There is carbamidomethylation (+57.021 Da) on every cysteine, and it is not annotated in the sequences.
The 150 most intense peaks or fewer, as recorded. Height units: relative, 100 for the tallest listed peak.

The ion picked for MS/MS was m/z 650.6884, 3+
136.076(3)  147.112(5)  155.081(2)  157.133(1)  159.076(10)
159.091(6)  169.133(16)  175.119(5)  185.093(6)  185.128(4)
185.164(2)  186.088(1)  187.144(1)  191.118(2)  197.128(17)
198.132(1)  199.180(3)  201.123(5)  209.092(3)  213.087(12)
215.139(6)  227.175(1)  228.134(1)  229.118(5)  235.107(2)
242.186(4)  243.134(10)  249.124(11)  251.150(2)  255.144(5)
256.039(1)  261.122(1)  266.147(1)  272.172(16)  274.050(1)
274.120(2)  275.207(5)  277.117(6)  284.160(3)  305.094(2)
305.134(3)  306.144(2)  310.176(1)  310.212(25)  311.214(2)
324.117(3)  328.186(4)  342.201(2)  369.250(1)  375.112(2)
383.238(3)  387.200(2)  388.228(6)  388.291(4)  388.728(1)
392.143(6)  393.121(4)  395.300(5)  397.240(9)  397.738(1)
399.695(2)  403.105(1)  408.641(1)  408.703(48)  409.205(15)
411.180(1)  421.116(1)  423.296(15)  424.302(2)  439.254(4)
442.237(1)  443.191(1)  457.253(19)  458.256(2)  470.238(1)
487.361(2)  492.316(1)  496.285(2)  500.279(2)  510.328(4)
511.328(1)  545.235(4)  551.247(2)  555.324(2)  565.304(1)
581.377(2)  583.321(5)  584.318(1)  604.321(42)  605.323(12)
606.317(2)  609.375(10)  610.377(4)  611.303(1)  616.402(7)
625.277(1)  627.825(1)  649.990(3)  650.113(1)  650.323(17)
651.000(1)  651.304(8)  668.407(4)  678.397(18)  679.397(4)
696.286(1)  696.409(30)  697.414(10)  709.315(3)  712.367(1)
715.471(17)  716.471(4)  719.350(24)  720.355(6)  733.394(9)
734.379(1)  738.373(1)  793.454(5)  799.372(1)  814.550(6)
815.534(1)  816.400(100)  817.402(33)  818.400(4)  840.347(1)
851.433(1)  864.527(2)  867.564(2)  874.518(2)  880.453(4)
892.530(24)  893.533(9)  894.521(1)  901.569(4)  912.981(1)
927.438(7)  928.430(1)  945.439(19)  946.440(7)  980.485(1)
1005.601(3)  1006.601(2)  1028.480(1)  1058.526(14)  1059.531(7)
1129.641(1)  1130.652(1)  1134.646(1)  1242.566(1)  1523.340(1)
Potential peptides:
- PVLIWSPVIEPDFGQPR (0.99)
Mods: none
Chemical formula: C93H140N22O24
Calculated monoisotopic mass: 1949.0411 Da
Mass error: +1.2 ppm
Explained intensity: 70%
Bond coverage: 14 of 16
Protein's organism: Psylliodes chrysocephalus
Precursor neutral mass: 1949.043 Da
Stretches of unproven order: P1-V2, G14-Q15
Assigned peaks:
* 175.119 = y1 +R
* 272.172 = y2 +P
* 457.253 = y4 +GQ
* 604.321 = y5 +F
* 719.350 = y6 +D
* 816.400 = y7 +P
* 408.703 = y7^2
* 945.439 = y8 +E
* 1058.526 = y9 +I
* 627.825 = y11^2 +PV
* 197.128 = b2 +PV
* 310.212 = b3 +L
* 423.296 = b4 +I
* 609.375 = b5 +W
* 696.409 = b6 +S
* 793.454 = b7 +P
* 892.530 = b8 +V
* 1005.601 = b9 +I
* 1134.646 = b10 +E
* 255.144 = y2-NH3
* 799.372 = y7-NH3
* 399.695 = y7-H2O^2
* 927.438 = y8-H2O
* 678.397 = b6-H2O
* 874.518 = b8-H2O
* 169.133 = a2
* 395.300 = a4
* 581.377 = a5
* 185.093 = SP internal
* 186.088 = GQ internal
* 199.180 = LI-CO internal
* 213.087 = PD internal
* 215.139 = IE-CO internal
* 227.175 = LI internal
* 243.134 = IE internal
* 274.120 = WS internal
* 284.160 = SPV internal
* 342.201 = VIE internal
* 387.200 = IWS internal
* 439.254 = PVIE internal
* 470.238 = WSPV internal
* 545.235 = PDFGQ internal
* 159.091 = imm(W)
* 198.132 = b2+i
* 311.214 = b3+i
* 409.205 = y7^2+i
* 424.302 = b4+i
* 458.256 = y4+i
* 605.323 = y5+i
* 610.377 = b5+i
* 679.397 = b6-H2O+i
* 697.414 = b6+i
* 720.355 = y6+i
* 817.402 = y7+i
* 818.400 = y7+2i
* 893.533 = b8+i
* 946.440 = y8+i
* 1006.601 = b9+i
* 1059.531 = y9+i

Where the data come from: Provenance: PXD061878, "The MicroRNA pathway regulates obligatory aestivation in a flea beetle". Biological source: Psylliodes chrysocephalus. Recorded for this sample: material: whole body, adult females (pool of 4). Enzyme: trypsin. Instrument and fragmentation method: Q Exactive, HCD.